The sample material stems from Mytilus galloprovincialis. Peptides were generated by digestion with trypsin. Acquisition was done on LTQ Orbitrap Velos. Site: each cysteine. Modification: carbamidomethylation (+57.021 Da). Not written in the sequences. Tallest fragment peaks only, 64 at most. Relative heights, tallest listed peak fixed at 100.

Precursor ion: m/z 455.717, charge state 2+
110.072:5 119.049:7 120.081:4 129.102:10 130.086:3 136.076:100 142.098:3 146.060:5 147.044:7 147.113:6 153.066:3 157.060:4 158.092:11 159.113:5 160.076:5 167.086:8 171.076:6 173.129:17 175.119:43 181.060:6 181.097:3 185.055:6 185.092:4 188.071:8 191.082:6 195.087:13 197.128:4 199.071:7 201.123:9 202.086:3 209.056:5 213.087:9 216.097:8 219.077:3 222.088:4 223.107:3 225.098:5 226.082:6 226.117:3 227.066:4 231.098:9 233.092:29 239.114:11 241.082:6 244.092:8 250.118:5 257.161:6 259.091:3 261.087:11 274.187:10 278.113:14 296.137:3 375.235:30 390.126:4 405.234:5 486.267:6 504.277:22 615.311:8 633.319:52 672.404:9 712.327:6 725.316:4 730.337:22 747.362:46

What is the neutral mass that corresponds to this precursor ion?
Applying (m/z − 1.00728) × 2 yields 909.419 Da.

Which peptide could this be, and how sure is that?
YNEETVR
Confidence in the match: firm

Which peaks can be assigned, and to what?
136.08 is imm(Y), 158.09 is y1-NH3, 173.13 is TV-CO internal, 175.12 is y1, 201.12 is TV internal, 213.09 is ET-H2O internal, 216.10 is NE-CO internal, 226.08 is NE-H2O internal, 231.10 is ET internal, 241.08 is EE-H2O internal, 244.09 is NE internal, 250.12 is a2, 257.16 is y2-NH3, 259.09 is EE internal, 261.09 is b2-NH3, 274.19 is y2, 278.11 is b2, 375.24 is y3, 390.13 is b3-NH3, 486.27 is y4-H2O, 504.28 is y4, 615.31 is y5-H2O, 633.32 is y5, 730.34 is y6-NH3, 747.36 is y6

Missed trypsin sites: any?
Zero.

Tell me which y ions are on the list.
y1, y2, y3, y4, y5 and y6.